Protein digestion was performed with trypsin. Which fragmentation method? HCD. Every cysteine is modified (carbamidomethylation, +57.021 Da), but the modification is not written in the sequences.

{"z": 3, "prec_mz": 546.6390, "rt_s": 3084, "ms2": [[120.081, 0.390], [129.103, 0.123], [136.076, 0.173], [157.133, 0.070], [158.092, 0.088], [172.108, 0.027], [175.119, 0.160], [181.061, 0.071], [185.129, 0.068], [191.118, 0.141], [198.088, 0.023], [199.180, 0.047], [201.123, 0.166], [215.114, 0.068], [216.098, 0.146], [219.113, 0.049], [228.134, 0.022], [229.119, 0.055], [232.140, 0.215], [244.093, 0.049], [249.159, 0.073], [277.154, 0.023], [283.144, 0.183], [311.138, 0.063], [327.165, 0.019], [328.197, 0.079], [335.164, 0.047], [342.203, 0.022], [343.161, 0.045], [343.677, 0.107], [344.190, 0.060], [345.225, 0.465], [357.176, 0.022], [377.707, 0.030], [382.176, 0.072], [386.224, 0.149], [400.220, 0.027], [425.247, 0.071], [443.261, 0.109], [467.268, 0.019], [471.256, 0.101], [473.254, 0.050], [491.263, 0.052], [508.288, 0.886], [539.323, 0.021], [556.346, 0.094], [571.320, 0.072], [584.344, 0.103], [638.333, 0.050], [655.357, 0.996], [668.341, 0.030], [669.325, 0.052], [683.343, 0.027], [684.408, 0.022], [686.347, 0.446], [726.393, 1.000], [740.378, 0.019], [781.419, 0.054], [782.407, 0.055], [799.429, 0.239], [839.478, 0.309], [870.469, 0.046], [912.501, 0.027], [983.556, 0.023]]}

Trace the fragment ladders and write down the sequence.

The precursor m/z of 546.6390 at charge 3+ translates to a neutral mass of 1636.895 Da.

Beginning at water plus a proton (19.018), read the y ions from the C-terminus:
y1 175.119: +156.101 = R
y2 232.140: +57.021 = G
y3 345.225: +113.085 = L/I
y4 508.288: +163.063 = Y
y5 655.357: +147.069 = F
y6 726.393: +71.036 = A
y7 839.478: +113.085 = L/I
Mass difference, last y ion to MH+: 798.42 = an open gap

b ladder as read from the N-terminus, with a proton (1.007) as the base:
b2 216.098: +215.091 = perhaps N + T, or Q + S (order unknown)
b3 344.190: +128.092 = K
b4 443.261: +99.071 = V
b5 571.320: +128.059 = Q
b6 686.347: +115.027 = D
b7 799.429: +113.082 = L/I
b9 983.556: +184.127 = perhaps A + L/I (order unknown)

Together the steps give [215.091]KVQDLLAFYLGR, with each open stretch written as its mass. I and L are not distinguished.

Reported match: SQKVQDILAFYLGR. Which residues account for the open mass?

The gap of 215.091 is SQ, calculated 215.091.
Peptide mass: 1636.894 Da (calculated).

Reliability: 99%
Assignments:
ion	m/z
y6	726.393
y5	655.357
y4	508.288
y3	345.225
b6	686.347
immonium F	120.081
y7	839.478
b7	799.429
y2	232.140
int FY-CO	283.144
immonium Y	136.076
int DI-CO	201.123
y1	175.119
b2	216.098
int AF-CO	191.118
b4	443.261
b6^2+	343.677
int KVQD	471.256
y1-NH3	158.092
y3-NH3	328.197
int YL-CO	249.159
int AFY	382.176
b5	571.320
b4-H2O	425.247
int LA-CO	157.133
int LA	185.129
y2-NH3	215.114
int FY	311.138
b3	344.190
int DI	229.119
b7-NH3	782.407
b7-H2O	781.419
y4-NH3	491.263
b6-NH3	669.325
y5-NH3	638.333
int QD	244.093
int AF	219.113
b6-NH3^2+	335.164
int VQD	343.161
b6-H2O	668.341
b7^2+	400.220
b2-H2O	198.088
int YL	277.154
b9	983.556
int DIL	342.203
int VQ	228.134
int QDI	357.176
b3-NH3	327.165